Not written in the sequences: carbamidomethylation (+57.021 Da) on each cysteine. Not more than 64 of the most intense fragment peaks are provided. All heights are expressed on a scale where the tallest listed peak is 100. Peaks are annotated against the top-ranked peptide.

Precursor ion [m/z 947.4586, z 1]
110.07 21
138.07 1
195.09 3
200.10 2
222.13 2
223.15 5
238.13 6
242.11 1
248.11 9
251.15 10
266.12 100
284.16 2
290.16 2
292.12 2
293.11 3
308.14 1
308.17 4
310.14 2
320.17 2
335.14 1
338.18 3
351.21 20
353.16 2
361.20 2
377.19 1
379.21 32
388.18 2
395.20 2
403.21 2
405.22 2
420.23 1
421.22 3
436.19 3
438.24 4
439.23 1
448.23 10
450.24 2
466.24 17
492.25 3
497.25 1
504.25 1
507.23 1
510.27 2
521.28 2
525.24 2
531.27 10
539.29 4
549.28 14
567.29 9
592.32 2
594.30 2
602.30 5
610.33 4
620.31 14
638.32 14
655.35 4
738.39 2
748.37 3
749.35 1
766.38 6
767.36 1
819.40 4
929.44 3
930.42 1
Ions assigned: {"310.14": "y2", "819.40": "y7", "266.12": "b3", "379.21": "b4", "466.24": "b5", "567.29": "b6", "638.32": "b7", "766.38": "b8", "361.20": "b4-H2O", "448.23": "b5-H2O", "549.28": "b6-H2O", "620.31": "b7-H2O", "748.37": "b8-H2O", "749.35": "b8-NH3", "238.13": "a3", "351.21": "a4", "438.24": "a5", "539.29": "a6", "610.33": "a7", "738.39": "a8", "929.44": "precursor-H2O", "930.42": "precursor-NH3", "195.09": "internal-GH", "200.10": "internal-AQ", "223.15": "internal-HL-CO", "251.15": "internal-HL", "308.17": "internal-GHL", "320.17": "internal-HLS-H2O", "338.18": "internal-HLS", "388.18": "internal-STAQ", "395.20": "internal-GHLS", "439.23": "internal-HLST", "110.07": "immonium H"}
Sequences that fit:
1. AGHLSTAQY (0.99)
PTMs: none | Calculated mass: 946.4508 Da | Precursor mass error: +0.5 ppm | Cleavages seen: 7 of 8 | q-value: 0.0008 | Source protein: Eukaryotic translation initiation factor 4 gamma 1 (EIF4G1, Q04637) | Residues: 1307-1315 | Neutral mass: 946.451 Da

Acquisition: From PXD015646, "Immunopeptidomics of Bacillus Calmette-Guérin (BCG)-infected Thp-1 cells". The peptides went into the measurement without being digested by a protease. Which instrument? Orbitrap Fusion Lumos.